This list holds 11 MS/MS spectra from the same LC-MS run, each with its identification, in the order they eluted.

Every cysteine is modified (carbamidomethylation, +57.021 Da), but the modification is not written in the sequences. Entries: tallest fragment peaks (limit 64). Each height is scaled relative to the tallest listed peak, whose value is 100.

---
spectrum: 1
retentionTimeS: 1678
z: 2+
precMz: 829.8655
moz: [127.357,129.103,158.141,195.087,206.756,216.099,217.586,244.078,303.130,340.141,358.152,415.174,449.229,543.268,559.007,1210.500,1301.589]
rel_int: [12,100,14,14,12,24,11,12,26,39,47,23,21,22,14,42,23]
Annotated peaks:
- int(HG), 195.087
- int(QS), 216.099
- y3-H2O, 303.130
- b3-H2O, 340.141
- b3, 358.152
- b4, 415.174
- b5, 543.268
- b11, 1210.500
- y12, 1301.589
Top candidate: GYHGKNDYSGMKQSS 0.90

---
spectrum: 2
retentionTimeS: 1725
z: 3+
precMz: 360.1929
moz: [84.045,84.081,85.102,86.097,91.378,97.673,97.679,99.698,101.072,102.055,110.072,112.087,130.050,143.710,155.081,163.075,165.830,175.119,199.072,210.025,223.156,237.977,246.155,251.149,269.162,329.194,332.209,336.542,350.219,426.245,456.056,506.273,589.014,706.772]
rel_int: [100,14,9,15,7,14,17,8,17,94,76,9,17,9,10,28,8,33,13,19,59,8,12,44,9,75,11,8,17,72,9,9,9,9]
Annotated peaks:
- imm. E-H2O, 84.045
- imm. L/I, 86.097
- imm. E, 102.055
- imm. H, 110.072
- imm. R-NH3, 112.087
- int(PG), 155.081
- y1, 175.119
- a2, 223.156
- b2, 251.149
- y3, 329.194
- b3-H2O, 332.209
- b3, 350.219
- y4, 426.245
- b5-H2O, 506.273
Top candidate: HIVSSEPPGR 0.99

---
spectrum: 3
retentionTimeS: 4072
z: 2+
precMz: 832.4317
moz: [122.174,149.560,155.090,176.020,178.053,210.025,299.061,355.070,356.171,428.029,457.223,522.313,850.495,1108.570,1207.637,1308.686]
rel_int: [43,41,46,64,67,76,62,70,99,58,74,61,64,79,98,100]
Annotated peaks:
- b3, 356.171
- b4, 457.223
- y4, 522.313
- y10, 1108.570
- y11, 1207.637
- y12, 1308.686
Top candidate: FAHTVEEASVAPHLR 0.90

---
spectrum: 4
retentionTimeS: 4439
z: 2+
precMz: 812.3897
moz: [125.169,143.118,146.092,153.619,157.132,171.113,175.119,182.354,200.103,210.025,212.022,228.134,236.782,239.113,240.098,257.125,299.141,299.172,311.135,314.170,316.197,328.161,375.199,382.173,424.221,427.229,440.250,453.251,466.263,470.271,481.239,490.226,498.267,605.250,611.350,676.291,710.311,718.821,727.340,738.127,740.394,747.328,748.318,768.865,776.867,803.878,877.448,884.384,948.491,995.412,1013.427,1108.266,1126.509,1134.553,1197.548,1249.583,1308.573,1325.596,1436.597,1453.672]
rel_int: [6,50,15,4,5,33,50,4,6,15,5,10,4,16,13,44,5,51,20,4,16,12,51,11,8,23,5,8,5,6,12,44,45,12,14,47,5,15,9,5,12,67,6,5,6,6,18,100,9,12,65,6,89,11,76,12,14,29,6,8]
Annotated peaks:
- a2, 143.118
- b2, 171.113
- y1, 175.119
- int(QA), 200.103
- int(VQ), 228.134
- int(QQ), 257.125
- b3, 299.172
- int(ALE), 314.170
- int(QQA), 328.161
- y3, 375.199
- b4, 427.229
- a5, 470.271
- b5-NH3, 481.239
- y4, 490.226
- b5, 498.267
- y5, 605.250
- b6, 611.350
- y6, 676.291
- y13-NH3++, 718.821
- y13++, 727.340
- b7, 740.394
- y7, 747.328
- y14++, 776.867
- p-NH3++, 803.878
- b8, 877.448
- y8, 884.384
- b9, 948.491
- y9-H2O, 995.412
- y9, 1013.427
- y10, 1126.509
- b11, 1134.553
- y11, 1197.548
- b12, 1249.583
- y12-NH3, 1308.573
- y12, 1325.596
- y13, 1453.672
Top candidate: AVQQALEHAADDAER 0.99

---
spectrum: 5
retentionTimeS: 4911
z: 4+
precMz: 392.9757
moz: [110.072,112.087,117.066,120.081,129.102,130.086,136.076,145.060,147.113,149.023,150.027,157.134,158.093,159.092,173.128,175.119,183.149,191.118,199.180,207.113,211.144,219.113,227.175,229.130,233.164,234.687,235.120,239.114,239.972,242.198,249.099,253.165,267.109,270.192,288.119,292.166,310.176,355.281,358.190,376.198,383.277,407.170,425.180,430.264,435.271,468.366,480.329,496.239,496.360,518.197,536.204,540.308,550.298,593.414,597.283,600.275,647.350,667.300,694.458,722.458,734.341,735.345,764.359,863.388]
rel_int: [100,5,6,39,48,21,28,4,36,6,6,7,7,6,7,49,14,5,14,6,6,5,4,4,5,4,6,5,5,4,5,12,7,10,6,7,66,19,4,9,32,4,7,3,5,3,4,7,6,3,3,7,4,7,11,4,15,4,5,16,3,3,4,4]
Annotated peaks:
- imm. H, 110.072
- imm. R-NH3, 112.087
- y1-H2O, 129.102
- y1-NH3, 130.086
- imm. Y, 136.076
- y1, 147.113
- int(IP-CO), 183.149
- a2, 199.180
- int(IP), 211.144
- b2, 227.175
- int(HT), 239.114
- int(LR-CO), 242.198
- int(EH-H2O), 249.099
- int(EH), 267.109
- int(LR), 270.192
- int(TAD), 288.119
- y2-H2O, 292.166
- y2, 310.176
- a3, 355.281
- b3, 383.277
- int(HTAD), 425.180
- a4, 468.366
- int(LRIP), 480.329
- y4, 496.239
- b4, 496.360
- b5, 593.414
- y5, 597.283
- y6, 734.341
- y7, 863.388
Top candidate: LLRIPLEHTADYK 0.99

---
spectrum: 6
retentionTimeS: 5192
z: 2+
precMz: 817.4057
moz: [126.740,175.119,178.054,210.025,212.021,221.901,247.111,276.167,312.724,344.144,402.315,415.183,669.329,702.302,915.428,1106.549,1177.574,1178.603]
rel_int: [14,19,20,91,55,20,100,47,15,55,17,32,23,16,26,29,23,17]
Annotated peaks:
- y1, 175.119
- y2, 276.167
- b3, 344.144
- int(DDLA), 415.183
- y11, 1106.549
- y12, 1177.574
Top candidate: LDDLAASQLTASGDTR 0.90

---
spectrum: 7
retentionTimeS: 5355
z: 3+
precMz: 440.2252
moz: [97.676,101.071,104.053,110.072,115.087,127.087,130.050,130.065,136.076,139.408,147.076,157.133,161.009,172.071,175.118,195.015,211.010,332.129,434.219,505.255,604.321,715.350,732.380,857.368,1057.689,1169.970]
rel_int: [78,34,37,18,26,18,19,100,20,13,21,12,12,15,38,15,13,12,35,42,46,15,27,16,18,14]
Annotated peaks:
- imm. Q, 101.071
- imm. M, 104.053
- a2, 115.087
- y1, 175.118
- int(AME), 332.129
- y3, 434.219
- y4, 505.255
- y5, 604.321
- b7, 715.350
- y6, 732.380
Top candidate: AAMEAIQVAQMR 0.90

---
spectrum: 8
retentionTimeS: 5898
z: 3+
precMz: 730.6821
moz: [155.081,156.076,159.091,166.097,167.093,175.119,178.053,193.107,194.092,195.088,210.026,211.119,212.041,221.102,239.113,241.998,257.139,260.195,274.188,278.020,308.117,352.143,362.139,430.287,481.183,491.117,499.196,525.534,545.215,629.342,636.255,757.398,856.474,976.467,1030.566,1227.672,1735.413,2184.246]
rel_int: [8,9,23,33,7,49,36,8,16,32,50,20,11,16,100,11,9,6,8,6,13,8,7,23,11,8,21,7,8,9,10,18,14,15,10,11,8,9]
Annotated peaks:
- imm. W, 159.091
- y1, 175.119
- a2, 211.119
- b2-H2O, 221.102
- b2, 239.113
- y2, 274.188
- b3-H2O, 352.143
- int(TME), 362.139
- y3, 430.287
- b4-H2O, 481.183
- b4, 499.196
- int(MEHF), 545.215
- y5-NH3, 629.342
- b5, 636.255
- y6-NH3, 757.398
- y15++, 976.467
Top candidate: HTMEHFAYNWVQTDRVR 0.90

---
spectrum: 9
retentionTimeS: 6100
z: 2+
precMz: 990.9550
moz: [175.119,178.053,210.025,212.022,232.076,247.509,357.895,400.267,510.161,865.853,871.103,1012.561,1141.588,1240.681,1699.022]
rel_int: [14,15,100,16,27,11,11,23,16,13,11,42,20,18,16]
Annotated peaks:
- y1, 175.119
- b2, 232.076
- y3, 400.267
- b4, 510.161
- y8, 1012.561
- y9, 1141.588
- y10, 1240.681
Top candidate: ACYDACVEPDWTLPKR 0.90

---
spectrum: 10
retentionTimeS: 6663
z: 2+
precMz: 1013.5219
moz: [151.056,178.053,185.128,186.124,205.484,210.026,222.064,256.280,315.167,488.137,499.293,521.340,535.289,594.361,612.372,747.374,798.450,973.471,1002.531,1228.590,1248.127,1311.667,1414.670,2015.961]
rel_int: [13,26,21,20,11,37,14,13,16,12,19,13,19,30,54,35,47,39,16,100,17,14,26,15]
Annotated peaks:
- b2, 185.128
- int(GK), 186.124
- int(EGK), 315.167
- b5, 499.293
- y5, 535.289
- b6-H2O, 594.361
- b6, 612.372
- y7, 747.374
- b7, 798.450
- y9, 973.471
- y12, 1228.590
- y13, 1414.670
Top candidate: LAEGKLWPSAPEPDGMLSK 0.90

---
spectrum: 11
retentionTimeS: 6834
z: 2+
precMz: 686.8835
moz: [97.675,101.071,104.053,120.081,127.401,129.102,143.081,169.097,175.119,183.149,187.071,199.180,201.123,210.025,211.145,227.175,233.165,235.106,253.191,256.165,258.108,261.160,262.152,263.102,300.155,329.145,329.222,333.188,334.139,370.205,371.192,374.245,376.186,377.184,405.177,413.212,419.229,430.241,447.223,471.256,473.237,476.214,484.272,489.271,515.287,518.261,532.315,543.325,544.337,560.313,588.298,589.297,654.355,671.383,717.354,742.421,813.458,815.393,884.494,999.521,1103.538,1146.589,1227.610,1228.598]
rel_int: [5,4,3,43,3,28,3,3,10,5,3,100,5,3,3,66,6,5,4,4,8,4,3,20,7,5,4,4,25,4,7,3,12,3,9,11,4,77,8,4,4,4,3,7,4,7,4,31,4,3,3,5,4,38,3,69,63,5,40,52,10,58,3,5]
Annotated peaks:
- imm. Q, 101.071
- imm. F, 120.081
- int(AA), 143.081
- int(PA), 169.097
- y1, 175.119
- int(LP-CO), 183.149
- int(DA), 187.071
- a2, 199.180
- int(LP), 211.145
- b2, 227.175
- int(LF-CO), 233.165
- int(FD-CO), 235.106
- int(DAA), 258.108
- int(LF), 261.160
- y2, 262.152
- int(FD), 263.102
- int(DAAA), 329.145
- y3, 333.188
- int(FDA), 334.139
- b3, 374.245
- int(LFD), 376.186
- int(FDAA), 405.177
- y4-NH3, 413.212
- y4, 430.241
- int(LFDA), 447.223
- b4-H2O, 471.256
- b4, 489.271
- a5, 532.315
- y5, 543.325
- b5, 560.313
- y6-NH3, 654.355
- y6, 671.383
- y7, 742.421
- y8, 813.458
- y9, 884.494
- y10, 999.521
- y11, 1146.589
Top candidate: LLFDAAAQLPASR 0.99

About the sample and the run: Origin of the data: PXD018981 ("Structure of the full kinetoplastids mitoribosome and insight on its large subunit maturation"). Species in the dataset: Leishmania tarentolae and Trypanosoma cruzi cruzi. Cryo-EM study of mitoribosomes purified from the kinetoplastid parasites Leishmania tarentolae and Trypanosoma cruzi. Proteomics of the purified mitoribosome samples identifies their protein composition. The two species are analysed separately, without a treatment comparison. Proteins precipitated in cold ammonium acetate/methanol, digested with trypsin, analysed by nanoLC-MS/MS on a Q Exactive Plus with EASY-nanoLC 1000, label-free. Protease used: trypsin. Which fragmentation method? HCD.